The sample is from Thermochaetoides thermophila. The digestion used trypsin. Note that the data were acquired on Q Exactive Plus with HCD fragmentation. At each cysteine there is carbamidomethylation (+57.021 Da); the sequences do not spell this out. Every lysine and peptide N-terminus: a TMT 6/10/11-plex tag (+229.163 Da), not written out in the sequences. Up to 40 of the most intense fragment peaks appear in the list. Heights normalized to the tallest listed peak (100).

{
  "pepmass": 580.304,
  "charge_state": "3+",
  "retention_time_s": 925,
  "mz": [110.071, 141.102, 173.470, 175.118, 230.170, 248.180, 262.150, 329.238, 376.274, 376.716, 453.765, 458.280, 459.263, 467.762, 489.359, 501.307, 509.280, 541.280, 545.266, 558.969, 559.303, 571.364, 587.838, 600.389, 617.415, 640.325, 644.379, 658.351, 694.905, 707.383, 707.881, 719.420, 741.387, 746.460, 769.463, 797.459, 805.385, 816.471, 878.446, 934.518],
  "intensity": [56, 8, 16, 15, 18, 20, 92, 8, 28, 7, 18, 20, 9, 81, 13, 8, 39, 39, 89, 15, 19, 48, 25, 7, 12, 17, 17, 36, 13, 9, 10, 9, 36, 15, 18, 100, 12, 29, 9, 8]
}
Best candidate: VELPEHM[+15.9949]IPADSR (0.99)
Intensity explained: 69% | Bonds covered: 9 of 12 | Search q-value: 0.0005 | Source protein: Uncharacterized protein (CTHT_0028760, G0S7T6) | Location: 455-467 | Species: Chaetomium thermophilum | Observed mass: 1737.890 Da | Stretches of unproven order: P4-E5, P9-D11
Identified fragments: 110.071 immonium H, 175.118 y1, 230.170 whole tag, 262.150 y2, 329.238 b1, 458.280 b2, 467.762 b6 2+, 541.280 b7 2+, 545.266 y5, 558.969 p-CH4SO 3+, 559.303 p-CH4SO 3+ M+1, 571.364 b3, 658.351 y6, 741.387 y7-CH4SO, 769.463 a5, 797.459 b5, 805.385 y7, 878.446 y8-CH4SO, 934.518 b6